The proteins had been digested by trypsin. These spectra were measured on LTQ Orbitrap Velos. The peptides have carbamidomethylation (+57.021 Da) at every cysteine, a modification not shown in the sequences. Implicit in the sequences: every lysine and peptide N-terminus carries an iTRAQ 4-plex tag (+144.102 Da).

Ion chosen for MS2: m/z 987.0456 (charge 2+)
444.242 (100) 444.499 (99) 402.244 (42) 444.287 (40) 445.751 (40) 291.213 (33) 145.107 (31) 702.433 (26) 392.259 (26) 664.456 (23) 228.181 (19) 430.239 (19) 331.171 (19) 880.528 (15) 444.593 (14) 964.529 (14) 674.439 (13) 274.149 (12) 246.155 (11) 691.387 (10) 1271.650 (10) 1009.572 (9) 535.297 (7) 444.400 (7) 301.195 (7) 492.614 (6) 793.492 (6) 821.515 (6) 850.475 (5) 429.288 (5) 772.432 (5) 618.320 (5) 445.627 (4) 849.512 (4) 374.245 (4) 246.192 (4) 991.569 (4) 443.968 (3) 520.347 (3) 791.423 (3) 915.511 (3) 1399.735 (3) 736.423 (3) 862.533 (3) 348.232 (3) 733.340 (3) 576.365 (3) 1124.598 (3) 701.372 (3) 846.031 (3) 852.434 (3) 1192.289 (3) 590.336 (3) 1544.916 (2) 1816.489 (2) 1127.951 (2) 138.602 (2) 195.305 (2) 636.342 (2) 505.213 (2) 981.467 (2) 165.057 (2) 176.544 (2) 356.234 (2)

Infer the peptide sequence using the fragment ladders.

Given a precursor m/z of 987.0456 and a charge of 2+, the neutral mass equals 1972.077 Da.

y ions: C-terminus first, starting mass water plus a proton (19.018):
y1 291.213: +272.195 = K(+144.10)
y2 392.259: +101.046 = T
y3 664.456: +272.197 = K(+144.10)
y4 793.492: +129.036 = E
y5 880.528: +87.036 = S
y6 1009.572: +129.044 = E
y7 1124.598: +115.026 = D
y8 1271.650: +147.052 = F
From the last y ion up to MH+: 701.43 = residues not identified by this step

Reading the b ions from the N-terminus, with a proton (1.007) as the start:
b1 274.149: +273.142 = E with the terminal +144.10
b2 331.171: +57.022 = G
b3 430.239: +99.068 = V
b4 702.433: +272.194 = K(+144.10)
b6 964.529: +262.096 = tentatively D + F, or M + M, order unknown

The peptide comes out as EGVKFDESEKTK, calculated mass 1972.096 Da.

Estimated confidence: 0.90
Annotation: 291.213 (y1) | 392.259 (y2) | 664.456 (y3) | 793.492 (y4) | 880.528 (y5) | 1009.572 (y6) | 1124.598 (y7) | 1271.650 (y8) | 636.342 (y8++) | 772.432 (y9++) | 850.475 (y11++) | 274.149 (b1) | 331.171 (b2) | 430.239 (b3) | 702.433 (b4) | 964.529 (b6) | 791.423 (b10++) | 374.245 (y2-H2O) | 991.569 (y6-H2O) | 246.155 (a1) | 402.244 (a3) | 674.439 (a4) | 429.288 (internal-GVK) | 535.297 (internal-KFD) | 618.320 (internal-ESEK) | 145.107 (intact tag)